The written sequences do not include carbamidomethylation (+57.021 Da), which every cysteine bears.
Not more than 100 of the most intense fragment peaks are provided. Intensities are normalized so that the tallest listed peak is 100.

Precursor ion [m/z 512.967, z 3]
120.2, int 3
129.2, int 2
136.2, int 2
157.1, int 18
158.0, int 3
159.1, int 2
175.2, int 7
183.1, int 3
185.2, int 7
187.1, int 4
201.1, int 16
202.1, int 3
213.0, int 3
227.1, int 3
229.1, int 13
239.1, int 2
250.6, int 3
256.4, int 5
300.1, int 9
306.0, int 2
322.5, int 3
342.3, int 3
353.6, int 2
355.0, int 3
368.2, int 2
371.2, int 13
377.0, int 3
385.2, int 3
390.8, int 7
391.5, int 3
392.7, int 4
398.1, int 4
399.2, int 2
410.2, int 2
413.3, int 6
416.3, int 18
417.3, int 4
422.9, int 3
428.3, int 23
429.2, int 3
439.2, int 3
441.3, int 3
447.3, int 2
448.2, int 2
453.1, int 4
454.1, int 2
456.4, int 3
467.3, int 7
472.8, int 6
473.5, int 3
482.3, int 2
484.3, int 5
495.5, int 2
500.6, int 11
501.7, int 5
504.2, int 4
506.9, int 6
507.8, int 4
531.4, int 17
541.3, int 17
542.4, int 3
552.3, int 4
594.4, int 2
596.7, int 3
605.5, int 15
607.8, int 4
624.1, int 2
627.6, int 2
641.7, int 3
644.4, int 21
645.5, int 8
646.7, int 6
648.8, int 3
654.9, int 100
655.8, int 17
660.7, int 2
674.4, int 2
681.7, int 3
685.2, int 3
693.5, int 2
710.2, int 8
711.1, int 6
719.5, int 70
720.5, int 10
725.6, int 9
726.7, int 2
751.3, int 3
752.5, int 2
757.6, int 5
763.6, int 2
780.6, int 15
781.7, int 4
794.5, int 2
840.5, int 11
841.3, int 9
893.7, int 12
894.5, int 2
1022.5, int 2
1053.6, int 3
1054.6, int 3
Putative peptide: VEVRPQALLDQLR
How sure: 0.99
PTMs: none | Chemical formula: C67H117N21O20 | Share of listed intensity explained: 51% | Bonds covered: 9 of 12 | Precursor neutral mass: 1535.879 Da | Order taken from the database: P5-A7, Q11-L12
Peaks accounted for: [(654.9, "y11++"), (719.5, "y12++"), (644.4, "y5"), (157.1, "y1-H2O"), (416.3, "y3"), (531.4, "y4"), (201.1, "a2"), (780.6, "b7"), (605.5, "y10++"), (229.1, "b2"), (893.7, "b8"), (300.1, "a3"), (645.5, "y5 isotope"), (175.2, "y1"), (484.3, "b4"), (757.6, "y6"), (781.7, "b7 isotope"), (417.3, "y3 isotope"), (1053.6, "y9"), (1054.6, "y9 isotope"), (894.5, "b8 isotope")]

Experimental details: The origin of the sample is Methylorubrum extorquens PA1. Sample details: strain: PA1; material: bacterial cells; setting: in planta (Arabidopsis thaliana phyllosphere). Proteins were digested with trypsin. Instrument: Orbitrap Fusion; fragmentation: HCD. Expect fragment mass errors of up to 0.5 m/z.